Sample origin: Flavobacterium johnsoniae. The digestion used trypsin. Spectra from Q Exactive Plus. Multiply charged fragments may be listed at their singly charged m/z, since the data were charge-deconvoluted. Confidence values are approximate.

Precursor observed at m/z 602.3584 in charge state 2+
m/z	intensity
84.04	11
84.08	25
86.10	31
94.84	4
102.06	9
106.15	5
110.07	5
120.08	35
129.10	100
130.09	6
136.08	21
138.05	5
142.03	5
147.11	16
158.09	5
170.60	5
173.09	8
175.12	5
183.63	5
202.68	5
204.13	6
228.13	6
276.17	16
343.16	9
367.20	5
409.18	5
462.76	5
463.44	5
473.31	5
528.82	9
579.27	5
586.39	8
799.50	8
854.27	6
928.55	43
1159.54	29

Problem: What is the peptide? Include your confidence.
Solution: {"FKENVIVQVK": "almost certain, 99%"}

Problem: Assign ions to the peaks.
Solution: {"84.04": "immonium E-H2O", "84.08": "immonium K-NH3", "86.10": "immonium L/I", "102.06": "immonium E", "120.08": "immonium F", "129.10": "y1-H2O", "130.09": "y1-NH3", "147.11": "y1", "276.17": "b2", "343.16": "int. ENV", "473.31": "y4", "528.82": "y9++", "586.39": "y5", "799.50": "y7", "928.55": "y8"}

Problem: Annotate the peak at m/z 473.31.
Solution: Peak m/z 473.31 -> y4: the last 4 residues (VQVK), charge 1+.

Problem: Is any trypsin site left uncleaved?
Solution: Yes: after K2 (1 in all).

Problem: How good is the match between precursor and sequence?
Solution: Computed m/z 602.3584, giving -0.1 ppm error.